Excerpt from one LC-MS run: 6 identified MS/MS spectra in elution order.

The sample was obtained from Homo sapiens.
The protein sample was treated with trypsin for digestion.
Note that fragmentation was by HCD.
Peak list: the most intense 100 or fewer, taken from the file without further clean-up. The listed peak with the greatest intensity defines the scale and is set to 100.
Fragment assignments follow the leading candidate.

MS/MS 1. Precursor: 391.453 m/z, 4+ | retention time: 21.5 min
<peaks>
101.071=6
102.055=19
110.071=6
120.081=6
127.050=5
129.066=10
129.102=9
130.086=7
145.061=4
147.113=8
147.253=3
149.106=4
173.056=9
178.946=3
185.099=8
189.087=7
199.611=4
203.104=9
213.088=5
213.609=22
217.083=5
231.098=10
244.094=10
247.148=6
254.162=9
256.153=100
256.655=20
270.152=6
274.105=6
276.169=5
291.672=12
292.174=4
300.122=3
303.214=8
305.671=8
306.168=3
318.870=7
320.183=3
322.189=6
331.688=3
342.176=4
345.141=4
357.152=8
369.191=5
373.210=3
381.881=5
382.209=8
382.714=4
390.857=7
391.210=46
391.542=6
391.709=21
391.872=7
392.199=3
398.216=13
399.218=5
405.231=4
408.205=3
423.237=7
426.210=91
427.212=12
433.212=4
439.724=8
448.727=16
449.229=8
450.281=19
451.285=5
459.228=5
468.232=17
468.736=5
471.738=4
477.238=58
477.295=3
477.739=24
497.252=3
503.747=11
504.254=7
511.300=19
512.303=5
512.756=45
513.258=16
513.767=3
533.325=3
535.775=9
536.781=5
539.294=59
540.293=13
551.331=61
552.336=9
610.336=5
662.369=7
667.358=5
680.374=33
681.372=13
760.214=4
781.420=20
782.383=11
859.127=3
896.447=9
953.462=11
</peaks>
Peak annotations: y(1) (147.113) | y(2) (303.214) | y(3) (450.281) | y(4) (551.331) | y(4)^2 (276.169) | y(5) (680.374) | y(6) (781.420) | y(7) (896.447) | y(7)^2 (448.727) | y(8) (953.462) | y(8)^2 (477.238) | y(9)^2 (512.756) | y(9)^3 (342.176) | b(2) (254.162) | b(3) (369.191) | b(3)^2 (185.099) | b(4) (426.210) | b(4)^2 (213.609) | b(5) (539.294) | b(5)^2 (270.152) | b(6) (610.336) | b(6)^2 (305.671) | b(7) (667.358) | b(8) (782.383) | y(1)-H2O (129.102) | y(1)-NH3 (130.086) | y(4)-H2O (533.325) | y(5)-H2O (662.369) | y(5)-H2O^2 (331.688) | y(6)-H2O^2 (382.209) | y(7)-H2O^2 (439.724) | y(8)-H2O^2 (468.232) | y(9)-H2O^2 (503.747) | b(4)-H2O (408.205) | b(9)-H2O^2 (433.212) | a(4) (398.216) | a(5) (511.300) | int AG-CO (101.071) | int AG (129.066) | int N[Deamidated]G-CO (145.061) | int N[Deamidated]G (173.056) | int DT-CO (189.087) | int TE-CO (203.104) | int TE-H2O (213.088) | int DT (217.083) | int TE (231.098) | int AGD (244.094) | int GDT (274.105) | int AGDT (345.141) | immonium E (102.055) | immonium F (120.081) | y(6)-H2O^2+i (382.714) | a(4)+i (399.218) | b(4)+i (427.212) | y(7)^2+i (449.229) | y(3)+i (451.285) | y(8)-H2O^2+i (468.736) | y(8)^2+i (477.739) | a(5)+i (512.303) | y(9)^2+i (513.258) | b(5)+i (540.293) | y(4)+i (552.336) | y(5)+i (681.372)
Likeliest peptide: PRN[Deamidated]GLAGDTETFRK (prob. 99%)
PTMs: deamidation on N3
Intensity explained: 71%
Measured neutral mass: 1561.783 Da

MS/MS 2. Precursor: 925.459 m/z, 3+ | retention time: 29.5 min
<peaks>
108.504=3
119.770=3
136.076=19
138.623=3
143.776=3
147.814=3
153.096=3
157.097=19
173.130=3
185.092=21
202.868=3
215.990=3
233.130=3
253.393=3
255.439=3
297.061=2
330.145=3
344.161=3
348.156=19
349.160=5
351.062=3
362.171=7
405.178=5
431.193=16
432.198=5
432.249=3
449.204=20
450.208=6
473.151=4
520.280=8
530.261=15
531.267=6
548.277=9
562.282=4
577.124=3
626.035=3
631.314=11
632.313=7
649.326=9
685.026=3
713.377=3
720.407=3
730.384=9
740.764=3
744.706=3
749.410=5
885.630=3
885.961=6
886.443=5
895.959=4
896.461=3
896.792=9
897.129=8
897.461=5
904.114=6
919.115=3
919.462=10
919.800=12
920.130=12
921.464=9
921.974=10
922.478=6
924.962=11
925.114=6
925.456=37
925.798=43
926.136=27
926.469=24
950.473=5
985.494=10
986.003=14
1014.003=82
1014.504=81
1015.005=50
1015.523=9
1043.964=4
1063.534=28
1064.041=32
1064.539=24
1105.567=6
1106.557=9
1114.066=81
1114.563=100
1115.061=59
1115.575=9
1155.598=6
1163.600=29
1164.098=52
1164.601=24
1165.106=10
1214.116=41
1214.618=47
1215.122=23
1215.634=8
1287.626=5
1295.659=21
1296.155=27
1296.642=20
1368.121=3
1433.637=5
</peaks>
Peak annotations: y(16)^2 (885.961) | y(17)^2 (921.464) | y(18)^2 (985.494) | y(19)^2 (1014.003) | y(20)^2 (1063.534) | y(21)^2 (1114.066) | y(22)^2 (1163.600) | y(23)^2 (1214.116) | y(24)^2 (1295.659) | y(25)^3 (896.461) | b(2) (185.092) | b(3) (348.156) | b(4) (449.204) | b(5) (548.277) | b(6) (649.326) | y(21)-NH3^2 (1105.567) | b(3)-H2O (330.145) | b(4)-H2O (431.193) | b(5)-H2O (530.261) | b(6)-H2O (631.314) | b(7)-H2O (730.384) | a(2) (157.097) | a(5) (520.280) | parent-H2O^3 (919.462) | int PYT-H2O (344.161) | int PYT (362.171) | immonium Y (136.076) | b(3)+i (349.160) | b(4)-H2O+i (432.198) | b(4)+i (450.208) | b(5)-H2O+i (531.267) | b(6)-H2O+i (632.313) | y(25)^3+i (896.792) | y(25)^3+2i (897.129) | y(25)^3+3i (897.461) | parent-H2O^3+i (919.800) | parent-H2O^3+2i (920.130) | y(18)^2+i (986.003) | y(19)^2+i (1014.504) | y(19)^2+2i (1015.005) | y(20)^2+i (1064.041) | y(20)^2+2i (1064.539) | y(21)^2+i (1114.563) | y(21)^2+2i (1115.061) | y(22)^2+i (1164.098) | y(22)^2+2i (1164.601) | y(22)^2+3i (1165.106) | y(23)^2+i (1214.618) | y(23)^2+2i (1215.122) | y(23)^2+3i (1215.634) | y(24)^2+i (1296.155)
Likeliest peptide: SPYTVTVGQAC[Carbamidomethyl]NPSAC[Carbamidomethyl]RAVGRGLQPK (prob. 90%)
PTMs: carbamidomethylation on C11 and carbamidomethylation on C16
Intensity explained: 77%
Measured neutral mass: 2773.355 Da

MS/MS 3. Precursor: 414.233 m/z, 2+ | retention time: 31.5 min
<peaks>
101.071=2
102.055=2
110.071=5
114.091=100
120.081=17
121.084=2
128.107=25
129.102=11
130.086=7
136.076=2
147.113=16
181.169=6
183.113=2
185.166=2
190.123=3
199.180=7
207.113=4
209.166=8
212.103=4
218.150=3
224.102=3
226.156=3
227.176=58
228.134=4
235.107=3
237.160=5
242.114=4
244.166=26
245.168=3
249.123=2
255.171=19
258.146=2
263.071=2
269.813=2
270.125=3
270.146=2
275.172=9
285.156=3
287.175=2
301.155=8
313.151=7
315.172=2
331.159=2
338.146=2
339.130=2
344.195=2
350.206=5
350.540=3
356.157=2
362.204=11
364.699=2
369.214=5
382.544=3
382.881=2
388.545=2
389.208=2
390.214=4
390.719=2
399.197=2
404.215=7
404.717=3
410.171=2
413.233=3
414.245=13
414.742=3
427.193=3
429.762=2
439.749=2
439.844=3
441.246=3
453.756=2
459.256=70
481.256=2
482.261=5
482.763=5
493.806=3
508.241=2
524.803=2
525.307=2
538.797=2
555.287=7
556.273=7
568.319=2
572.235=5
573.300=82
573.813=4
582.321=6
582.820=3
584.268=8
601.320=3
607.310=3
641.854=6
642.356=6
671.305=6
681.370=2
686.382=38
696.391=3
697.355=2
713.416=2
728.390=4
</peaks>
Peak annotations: y(1) (147.113) | y(2) (218.150) | y(3) (275.172) | y(4) (362.204) | y(5) (459.256) | y(6) (573.300) | y(7) (686.382) | b(2) (255.171) | b(3) (369.214) | y(1)-H2O (129.102) | y(1)-NH3 (130.086) | y(3)-NH3 (258.146) | y(4)-H2O (344.195) | y(5)-H2O (441.246) | y(6)-H2O (555.287) | y(6)-NH3 (556.273) | b(2)-H2O (237.160) | a(1) (114.091) | a(2) (227.176) | int NP (212.103) | int PSG-H2O (224.102) | int LN (228.134) | int PSG (242.114) | int PSGA (313.151) | int NPSG (356.157)
Likeliest peptide: [Acetyl]-VLNPSGAK (prob. 99%)
PTMs: acetylation on the N-terminus
Intensity explained: 60%
Measured neutral mass: 826.451 Da

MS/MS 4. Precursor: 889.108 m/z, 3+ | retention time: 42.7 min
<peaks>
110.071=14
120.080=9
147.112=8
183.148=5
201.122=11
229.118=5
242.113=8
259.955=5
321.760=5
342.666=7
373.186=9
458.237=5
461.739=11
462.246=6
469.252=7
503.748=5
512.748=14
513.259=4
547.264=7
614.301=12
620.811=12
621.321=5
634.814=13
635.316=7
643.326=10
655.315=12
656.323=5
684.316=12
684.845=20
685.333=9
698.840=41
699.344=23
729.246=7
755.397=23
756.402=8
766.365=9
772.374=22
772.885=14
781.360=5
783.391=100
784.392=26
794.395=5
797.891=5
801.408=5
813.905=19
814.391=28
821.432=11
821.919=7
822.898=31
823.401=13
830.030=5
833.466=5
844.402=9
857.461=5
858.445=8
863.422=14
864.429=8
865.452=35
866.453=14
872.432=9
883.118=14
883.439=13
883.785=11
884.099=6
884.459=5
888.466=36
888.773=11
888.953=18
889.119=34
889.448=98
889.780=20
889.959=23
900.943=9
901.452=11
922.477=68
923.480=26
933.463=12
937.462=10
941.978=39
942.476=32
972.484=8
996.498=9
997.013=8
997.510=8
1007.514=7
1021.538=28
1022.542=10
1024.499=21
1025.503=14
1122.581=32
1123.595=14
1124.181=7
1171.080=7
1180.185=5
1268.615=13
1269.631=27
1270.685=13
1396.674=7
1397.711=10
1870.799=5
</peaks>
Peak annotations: y(1) (147.112) | y(5) (469.252) | y(7) (655.315) | y(9) (865.452) | y(10) (922.477) | y(10)^2 (461.739) | y(11) (1021.538) | y(12) (1122.581) | y(14) (1397.711) | y(16)^2 (821.432) | y(19)^2 (941.978) | b(4) (547.264) | b(5) (684.316) | b(5)^2 (342.666) | b(6) (783.391) | b(8) (937.462) | b(9) (1024.499) | b(9)^2 (512.748) | b(11) (1268.615) | b(11)^2 (634.814) | b(12) (1396.674) | b(12)^2 (698.840) | b(13)^2 (772.374) | b(14)^2 (822.898) | b(15)^2 (872.432) | b(16)^2 (900.943) | y(19)-NH3^2 (933.463) | b(6)-NH3 (766.365) | b(7)-NH3 (863.422) | b(9)-H2O^2 (503.748) | b(14)-H2O^2 (813.905) | b(14)-NH3^2 (814.391) | b(18)-H2O^2 (997.013) | a(5) (656.323) | a(6) (755.397) | a(9) (996.498) | parent-H2O^3 (883.118) | parent-NH3^3 (883.439) | parent^3 (889.119) | int TV (201.122) | int PGS (242.113) | int PFQ (373.186) | int QHVP (462.246) | immonium H (110.071) | immonium F (120.080) | b(11)^2+i (635.316) | b(12)^2+i (699.344) | a(6)+i (756.402) | b(6)+i (784.392) | b(14)^2+i (823.401) | b(7)-NH3+i (864.429) | y(9)+i (866.453) | parent^3+i (889.448) | parent^3+2i (889.780) | b(16)^2+i (901.452) | y(10)+i (923.480) | y(19)^2+i (942.476) | b(18)-H2O^2+i (997.510) | y(11)+i (1022.542) | b(9)+i (1025.503)
Likeliest peptide: [Acetyl]-YRGQHVPGSPFQFTVGPLGEGGAHK (prob. 99%)
PTMs: acetylation on the N-terminus
Intensity explained: 75%
Measured neutral mass: 2664.302 Da

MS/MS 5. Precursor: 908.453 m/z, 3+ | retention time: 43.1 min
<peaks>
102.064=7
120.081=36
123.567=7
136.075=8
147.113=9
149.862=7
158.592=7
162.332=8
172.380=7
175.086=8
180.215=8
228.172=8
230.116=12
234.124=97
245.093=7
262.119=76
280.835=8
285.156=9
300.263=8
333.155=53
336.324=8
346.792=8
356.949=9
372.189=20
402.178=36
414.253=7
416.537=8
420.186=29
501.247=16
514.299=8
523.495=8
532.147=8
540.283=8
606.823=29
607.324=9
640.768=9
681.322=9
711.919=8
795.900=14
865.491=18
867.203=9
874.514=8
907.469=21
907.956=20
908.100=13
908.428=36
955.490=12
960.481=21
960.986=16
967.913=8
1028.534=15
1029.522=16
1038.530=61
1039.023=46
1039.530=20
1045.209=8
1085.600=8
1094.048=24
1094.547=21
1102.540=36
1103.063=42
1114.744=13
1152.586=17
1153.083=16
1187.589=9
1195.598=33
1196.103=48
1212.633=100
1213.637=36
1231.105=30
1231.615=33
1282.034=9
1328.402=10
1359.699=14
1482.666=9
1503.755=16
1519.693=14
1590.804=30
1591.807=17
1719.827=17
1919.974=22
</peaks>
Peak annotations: y(1) (147.113) | y(7) (865.491) | y(8) (1028.534) | y(10) (1212.633) | y(10)^2 (606.823) | y(11) (1359.699) | y(13) (1503.755) | y(14) (1590.804) | y(14)^2 (795.900) | y(15) (1719.827) | y(17) (1919.974) | y(17)^2 (960.481) | y(19)^2 (1038.530) | y(20)^2 (1102.540) | y(22)^2 (1195.598) | y(23)^2 (1231.105) | b(2) (262.119) | b(3) (333.155) | b(4) (420.186) | y(19)-H2O^2 (1029.522) | y(20)-NH3^2 (1094.048) | b(2)-NH3 (245.093) | b(4)-H2O (402.178) | b(5)-H2O (501.247) | a(2) (234.124) | int VQG (285.156) | int SVQG (372.189) | immonium F (120.081) | immonium Y (136.075) | y(10)^2+i (607.324) | y(17)^2+i (960.986) | y(19)^2+i (1039.023) | y(19)^2+2i (1039.530) | y(20)-NH3^2+i (1094.547) | y(22)^2+i (1196.103) | y(10)+i (1213.637) | y(23)^2+i (1231.615) | y(14)+i (1591.807)
Likeliest peptide: NFASVQGVSLESGSFPSYSAYRIQK via the M+1 peak (prob. 90%)
PTMs: none
Intensity explained: 71%
Measured neutral mass: 2722.337 Da (M+1 peak)

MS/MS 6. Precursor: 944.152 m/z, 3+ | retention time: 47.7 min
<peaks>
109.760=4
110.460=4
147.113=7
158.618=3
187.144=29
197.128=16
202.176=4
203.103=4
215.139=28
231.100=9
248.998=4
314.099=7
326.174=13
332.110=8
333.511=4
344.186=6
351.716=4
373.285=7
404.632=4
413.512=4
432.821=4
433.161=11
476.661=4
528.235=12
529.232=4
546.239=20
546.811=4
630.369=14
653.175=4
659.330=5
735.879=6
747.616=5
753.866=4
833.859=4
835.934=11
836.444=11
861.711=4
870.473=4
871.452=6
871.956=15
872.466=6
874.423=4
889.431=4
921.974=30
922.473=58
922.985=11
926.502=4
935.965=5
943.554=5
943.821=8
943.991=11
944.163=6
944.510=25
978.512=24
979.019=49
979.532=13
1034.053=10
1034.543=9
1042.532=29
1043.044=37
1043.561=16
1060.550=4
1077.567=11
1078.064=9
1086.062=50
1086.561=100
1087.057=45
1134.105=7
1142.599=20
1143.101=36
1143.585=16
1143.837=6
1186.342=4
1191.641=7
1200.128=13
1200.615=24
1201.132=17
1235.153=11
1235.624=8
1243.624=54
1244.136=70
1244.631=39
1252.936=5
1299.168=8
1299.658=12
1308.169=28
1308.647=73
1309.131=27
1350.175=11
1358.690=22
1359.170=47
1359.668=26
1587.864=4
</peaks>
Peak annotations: y(1) (147.113) | y(3) (373.285) | y(3)^2 (187.144) | y(5) (630.369) | y(13)^2 (735.879) | y(15)^2 (835.934) | y(16)^2 (871.452) | y(17)^2 (921.974) | y(18)^2 (978.512) | y(19)^2 (1042.532) | y(20)^2 (1086.062) | y(21)^2 (1142.599) | y(22)^2 (1200.128) | y(23)^2 (1243.624) | y(24)^2 (1308.169) | y(25)^2 (1358.690) | b(2) (215.139) | b(3) (344.186) | b(5) (546.239) | b(6) (659.330) | b(8) (874.423) | y(19)-NH3^2 (1034.053) | y(20)-NH3^2 (1077.567) | y(21)-NH3^2 (1134.105) | y(24)-H2O^2 (1299.168) | y(25)-NH3^2 (1350.175) | b(2)-H2O (197.128) | b(3)-H2O (326.174) | b(5)-H2O (528.235) | parent^3 (943.821) | int TE-CO (203.103) | int TE (231.100) | int ESD-H2O (314.099) | int ESD (332.110) | int TESD (433.161) | y(16)^2+i (871.956) | y(17)^2+i (922.473) | parent^3+i (944.163) | y(18)^2+i (979.019) | y(20)-NH3^2+i (1078.064) | y(20)^2+i (1086.561) | y(20)^2+2i (1087.057) | y(21)^2+i (1143.101) | y(23)^2+i (1244.136) | y(23)^2+2i (1244.631)
Likeliest peptide: ITESDLSQLTASIRAPSGNEEPC[Carbamidomethyl]LLK via the M+1 peak (prob. 90%)
PTMs: carbamidomethylation on C23
Intensity explained: 65%
Measured neutral mass: 2829.434 Da (M+1 peak)